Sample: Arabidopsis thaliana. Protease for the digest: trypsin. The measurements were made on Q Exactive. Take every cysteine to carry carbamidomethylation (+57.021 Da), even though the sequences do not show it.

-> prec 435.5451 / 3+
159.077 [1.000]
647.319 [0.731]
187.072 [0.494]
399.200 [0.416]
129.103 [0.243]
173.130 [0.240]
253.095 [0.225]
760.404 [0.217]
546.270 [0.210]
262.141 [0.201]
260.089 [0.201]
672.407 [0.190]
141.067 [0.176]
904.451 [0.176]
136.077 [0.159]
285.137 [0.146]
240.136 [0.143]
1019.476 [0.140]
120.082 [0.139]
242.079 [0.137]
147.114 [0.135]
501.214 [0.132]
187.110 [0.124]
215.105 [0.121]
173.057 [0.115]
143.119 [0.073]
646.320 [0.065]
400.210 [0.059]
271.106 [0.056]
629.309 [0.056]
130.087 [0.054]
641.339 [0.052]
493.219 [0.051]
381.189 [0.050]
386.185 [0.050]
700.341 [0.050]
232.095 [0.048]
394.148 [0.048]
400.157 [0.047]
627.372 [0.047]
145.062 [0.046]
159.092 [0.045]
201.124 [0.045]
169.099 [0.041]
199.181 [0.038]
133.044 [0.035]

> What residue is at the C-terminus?
Lysine (K)

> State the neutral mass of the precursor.
The expression (m/z − 1.00728) × 3 evaluates to 1303.613 Da.

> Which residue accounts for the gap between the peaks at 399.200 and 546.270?
Difference 147.070, in line with phenylalanine (F) (residue mass 147.068).

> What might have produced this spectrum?
DAVDGSITFHDK
Chance of being right: 0.99
Lower-ranked matches: nothing close

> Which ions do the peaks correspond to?
120.082 (immonium F); 129.103 (y1-18); 130.087 (y1-17); 145.062 (GS internal); 147.114 (y1); 159.077 (a2); 173.057 (DG internal); 173.130 (SI-28 internal); 187.072 (b2); 187.110 (VD-28 internal); 201.124 (SI internal); 215.105 (VD internal); 242.079 (DGS-18 internal); 253.095 (HD internal); 260.089 (DGS internal); 262.141 (y2); 285.137 (FH internal); 381.189 (y3-18); 386.185 (TFH internal); 399.200 (y3); 501.214 (TFHD internal); 546.270 (y4); 629.309 (y5-18); 647.319 (y5); 760.404 (y6); 904.451 (y8); 1019.476 (y9)

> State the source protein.
Malate synthase (MLS, Q9LZC3), residues 148 to 159.

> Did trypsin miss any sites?
No missed cleavages.